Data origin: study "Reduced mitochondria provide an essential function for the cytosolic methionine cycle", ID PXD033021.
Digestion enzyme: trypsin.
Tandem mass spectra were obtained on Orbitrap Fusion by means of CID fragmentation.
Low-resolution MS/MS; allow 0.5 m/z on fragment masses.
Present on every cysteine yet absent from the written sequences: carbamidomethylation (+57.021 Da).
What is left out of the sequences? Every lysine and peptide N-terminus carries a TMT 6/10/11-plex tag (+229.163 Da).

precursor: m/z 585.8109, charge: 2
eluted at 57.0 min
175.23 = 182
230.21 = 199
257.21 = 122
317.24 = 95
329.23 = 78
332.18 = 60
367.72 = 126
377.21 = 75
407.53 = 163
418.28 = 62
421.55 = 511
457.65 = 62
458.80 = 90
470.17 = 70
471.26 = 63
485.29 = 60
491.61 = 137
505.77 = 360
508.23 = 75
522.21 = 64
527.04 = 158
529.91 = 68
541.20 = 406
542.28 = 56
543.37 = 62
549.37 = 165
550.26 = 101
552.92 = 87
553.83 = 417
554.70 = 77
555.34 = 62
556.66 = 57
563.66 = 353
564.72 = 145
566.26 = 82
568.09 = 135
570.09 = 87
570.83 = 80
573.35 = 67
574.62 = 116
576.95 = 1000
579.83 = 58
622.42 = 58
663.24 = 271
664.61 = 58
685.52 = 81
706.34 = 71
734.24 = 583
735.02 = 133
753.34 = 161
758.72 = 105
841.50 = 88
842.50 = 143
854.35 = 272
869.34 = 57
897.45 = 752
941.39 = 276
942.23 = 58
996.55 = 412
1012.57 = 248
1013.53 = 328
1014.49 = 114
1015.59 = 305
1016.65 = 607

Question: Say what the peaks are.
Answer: 175.23 [y1+ +R], 508.23 [y4+ +AYV], 622.42 [y5+ +N], 753.34 [y6+ +M], 377.21 [y6++], 854.35 [y7+ +T], 317.24 [b1+ +S], 418.28 [b2+ +T], 549.37 [b3+ +M], 663.24 [b4+ +N], 734.24 [b5+ +A], 897.45 [b6+ +Y], 996.55 [b7+ +V], 257.21 [y2-NH3+], 706.34 [a5+], 869.34 [a6+], 576.95 [precursor-H2O++]

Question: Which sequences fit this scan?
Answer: STMNAYVR
Reliability: 0.99